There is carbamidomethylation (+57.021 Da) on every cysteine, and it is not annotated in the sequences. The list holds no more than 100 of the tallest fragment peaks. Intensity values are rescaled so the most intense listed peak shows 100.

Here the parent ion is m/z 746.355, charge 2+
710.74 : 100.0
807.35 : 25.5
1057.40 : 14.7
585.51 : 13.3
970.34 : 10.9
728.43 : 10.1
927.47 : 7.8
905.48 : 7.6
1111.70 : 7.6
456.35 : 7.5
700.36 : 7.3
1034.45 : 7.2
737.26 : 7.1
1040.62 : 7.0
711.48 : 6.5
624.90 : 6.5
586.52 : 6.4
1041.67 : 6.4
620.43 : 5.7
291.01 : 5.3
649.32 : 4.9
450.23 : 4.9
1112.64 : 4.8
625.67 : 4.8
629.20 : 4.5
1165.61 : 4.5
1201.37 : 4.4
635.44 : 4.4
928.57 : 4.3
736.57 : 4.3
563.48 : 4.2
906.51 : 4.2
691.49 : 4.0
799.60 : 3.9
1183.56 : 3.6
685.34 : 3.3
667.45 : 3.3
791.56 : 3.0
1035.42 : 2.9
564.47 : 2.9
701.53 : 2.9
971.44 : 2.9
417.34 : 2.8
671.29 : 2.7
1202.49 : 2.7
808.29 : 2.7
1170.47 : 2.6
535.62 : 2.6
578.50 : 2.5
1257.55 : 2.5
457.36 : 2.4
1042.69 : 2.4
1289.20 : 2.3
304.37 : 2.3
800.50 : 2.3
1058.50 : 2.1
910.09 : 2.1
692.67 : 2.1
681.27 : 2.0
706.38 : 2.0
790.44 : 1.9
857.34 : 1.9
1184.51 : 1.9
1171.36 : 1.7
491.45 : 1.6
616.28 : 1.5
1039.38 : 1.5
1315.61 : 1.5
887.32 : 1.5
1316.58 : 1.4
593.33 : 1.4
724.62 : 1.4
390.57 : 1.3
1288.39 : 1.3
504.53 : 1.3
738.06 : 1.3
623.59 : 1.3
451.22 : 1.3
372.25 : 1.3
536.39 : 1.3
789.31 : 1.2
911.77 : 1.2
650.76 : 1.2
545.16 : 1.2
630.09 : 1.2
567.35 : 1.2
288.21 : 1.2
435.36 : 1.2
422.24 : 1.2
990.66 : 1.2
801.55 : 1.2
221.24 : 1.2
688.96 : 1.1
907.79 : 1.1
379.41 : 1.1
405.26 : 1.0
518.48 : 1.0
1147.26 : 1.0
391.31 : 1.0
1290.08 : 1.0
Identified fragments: [(291.01, "y3"), (585.51, "y12^2+"), (685.34, "b6"), (807.35, "y9"), (808.29, "y9 M+1"), (970.34, "y10"), (971.44, "y10 M+1"), (1057.40, "y11"), (1058.50, "y11 M+1"), (1170.47, "y12"), (1171.36, "y12 M+1"), (1183.56, "b12-H2O"), (1184.51, "b12-H2O M+1"), (1201.37, "b12"), (1202.49, "b12 M+1"), (1257.55, "y13")]
Peptide call: SFSLSYGDGSTVSGK
P(correct): 99%
Backbone bonds with an ion: 6 of 14; From protein: Peptidase A1 domain-containing protein (M408DRAFT_297436, A0A0C2WXA8); Location: 156-170; Species: Serendipita vermifera; Precursor neutral mass: 1490.695 Da; Order taken from the database: S1-F2, G7-V12, S13-K15

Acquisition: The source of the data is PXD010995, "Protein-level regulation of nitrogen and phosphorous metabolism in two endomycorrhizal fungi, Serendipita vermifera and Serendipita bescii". Taxonomy: Serendipita vermifera MAFF 305830. For digestion, trypsin was used. The fragment scans are low resolution (about ±0.5 m/z).